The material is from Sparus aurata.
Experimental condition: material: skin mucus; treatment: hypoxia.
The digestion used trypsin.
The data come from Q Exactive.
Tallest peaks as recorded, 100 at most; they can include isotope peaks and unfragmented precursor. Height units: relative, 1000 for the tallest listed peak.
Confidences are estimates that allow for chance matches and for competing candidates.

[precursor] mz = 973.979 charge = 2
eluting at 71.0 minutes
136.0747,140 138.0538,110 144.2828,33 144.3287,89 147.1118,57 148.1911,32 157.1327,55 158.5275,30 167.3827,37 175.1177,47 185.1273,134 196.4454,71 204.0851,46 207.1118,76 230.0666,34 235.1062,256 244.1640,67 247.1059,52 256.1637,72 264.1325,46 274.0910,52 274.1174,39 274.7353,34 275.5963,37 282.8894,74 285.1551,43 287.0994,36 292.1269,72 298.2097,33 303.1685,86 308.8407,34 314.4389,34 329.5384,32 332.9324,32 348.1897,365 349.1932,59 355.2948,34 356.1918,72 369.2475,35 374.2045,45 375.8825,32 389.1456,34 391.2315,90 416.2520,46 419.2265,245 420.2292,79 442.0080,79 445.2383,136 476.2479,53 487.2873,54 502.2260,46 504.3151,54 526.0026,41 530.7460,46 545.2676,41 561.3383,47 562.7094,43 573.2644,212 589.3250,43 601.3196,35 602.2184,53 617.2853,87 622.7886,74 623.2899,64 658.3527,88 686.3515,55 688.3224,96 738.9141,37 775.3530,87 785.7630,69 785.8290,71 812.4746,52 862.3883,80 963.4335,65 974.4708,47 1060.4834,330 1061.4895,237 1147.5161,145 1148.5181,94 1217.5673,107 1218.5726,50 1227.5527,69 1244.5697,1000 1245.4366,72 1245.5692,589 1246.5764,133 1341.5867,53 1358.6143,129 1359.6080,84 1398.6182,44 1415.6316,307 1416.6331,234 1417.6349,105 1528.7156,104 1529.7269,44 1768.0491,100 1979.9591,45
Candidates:
1) YALALGNPSPTSSAGDNSPK - almost certain
Calculated mass: 1945.9381 Da
Backbone bonds with an ion: 16 of 19
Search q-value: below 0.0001
From protein: Mucin-5AC-like (LOC115574765, A0A671YMJ9)
Residues: 325-344
Residues the ladder does not order: Y1-A2, G15-D16, N17-S18
Ion assignments:
mz,ion
136.0747,immonium Y
147.1118,y1
157.1327,internal-AL-CO
185.1273,internal-AL
207.1118,a2
235.1062,b2
244.1640,y2
256.1637,internal-ALA
285.1551,internal-LGN
287.0994,internal-GDN
298.2097,internal-LAL
348.1897,b3
349.1932,b3 M+1
356.1918,internal-ALGN
369.2475,internal-ALAL
391.2315,a4
419.2265,b4
420.2292,b4 M+1
445.2383,y4
530.7460,y11++
561.3383,a6
589.3250,b6
617.2853,y6
622.7886,y13++
623.2899,y13++ M+1
686.3515,b7-NH3
688.3224,y7
775.3530,y8
862.3883,y9
963.4335,y10
1060.4834,y11
1061.4895,y11 M+1
1147.5161,y12
1148.5181,y12 M+1
1227.5527,y13-NH3
1244.5697,y13
1245.5692,y13 M+1
1246.5764,y13 M+2
1341.5867,y14-NH3
1358.6143,y14
1359.6080,y14 M+1
1415.6316,y15
1416.6331,y15 M+1
1417.6349,y15 M+2
1528.7156,y16
1529.7269,y16 M+1